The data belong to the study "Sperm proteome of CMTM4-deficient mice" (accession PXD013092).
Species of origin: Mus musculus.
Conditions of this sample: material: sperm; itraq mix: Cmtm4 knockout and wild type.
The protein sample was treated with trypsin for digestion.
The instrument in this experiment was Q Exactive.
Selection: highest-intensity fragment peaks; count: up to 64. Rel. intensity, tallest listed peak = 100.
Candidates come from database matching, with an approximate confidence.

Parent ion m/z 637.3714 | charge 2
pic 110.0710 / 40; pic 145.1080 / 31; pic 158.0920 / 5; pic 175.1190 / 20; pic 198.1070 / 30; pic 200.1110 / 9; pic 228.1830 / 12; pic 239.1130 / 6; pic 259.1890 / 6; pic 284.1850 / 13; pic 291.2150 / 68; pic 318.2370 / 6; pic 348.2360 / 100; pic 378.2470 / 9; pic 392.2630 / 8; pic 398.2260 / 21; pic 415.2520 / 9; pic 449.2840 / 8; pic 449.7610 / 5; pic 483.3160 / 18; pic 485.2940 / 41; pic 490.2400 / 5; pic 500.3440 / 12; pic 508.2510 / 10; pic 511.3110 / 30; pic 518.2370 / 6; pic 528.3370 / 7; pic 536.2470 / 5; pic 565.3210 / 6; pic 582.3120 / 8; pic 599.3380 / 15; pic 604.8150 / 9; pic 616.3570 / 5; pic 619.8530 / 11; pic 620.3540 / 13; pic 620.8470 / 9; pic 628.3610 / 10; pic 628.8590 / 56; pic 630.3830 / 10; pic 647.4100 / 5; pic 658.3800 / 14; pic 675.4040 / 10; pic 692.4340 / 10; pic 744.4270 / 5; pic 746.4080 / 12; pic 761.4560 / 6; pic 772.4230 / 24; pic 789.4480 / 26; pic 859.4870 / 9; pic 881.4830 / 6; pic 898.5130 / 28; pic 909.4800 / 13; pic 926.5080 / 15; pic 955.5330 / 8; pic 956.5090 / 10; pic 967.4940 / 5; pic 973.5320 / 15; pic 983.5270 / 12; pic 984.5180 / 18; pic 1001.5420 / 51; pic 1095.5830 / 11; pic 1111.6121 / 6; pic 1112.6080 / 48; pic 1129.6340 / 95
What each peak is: 291.22: y1, 348.24: y2, 485.29: y3, 599.34: y4, 746.41: y5, 859.49: y6, 973.53: y7, 415.25: b2, 528.34: b3, 675.40: b4, 789.45: b5, 926.51: b6, 983.53: b7, 582.31: y4-NH3, 956.51: y7-NH3, 398.23: b2-NH3, 511.31: b3-NH3, 658.38: b4-NH3, 772.42: b5-NH3, 909.48: b6-NH3, 500.34: a3, 647.41: a4, 761.46: a5, 898.51: a6, 955.53: a7, 628.36: prec-H2O++, 628.86: prec-NH3++, 110.07: imm. H, 145.11: cleaved tag
Assignment: [iTRAQ4plex]-RNLFNHGK[iTRAQ4plex]
Confidence in the match: 0.99
Theoretical neutral mass: 1272.7295 Da
Mass error: -1.0 ppm
Explained intensity: 57%
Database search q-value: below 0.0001
Neutral mass: 1272.728 Da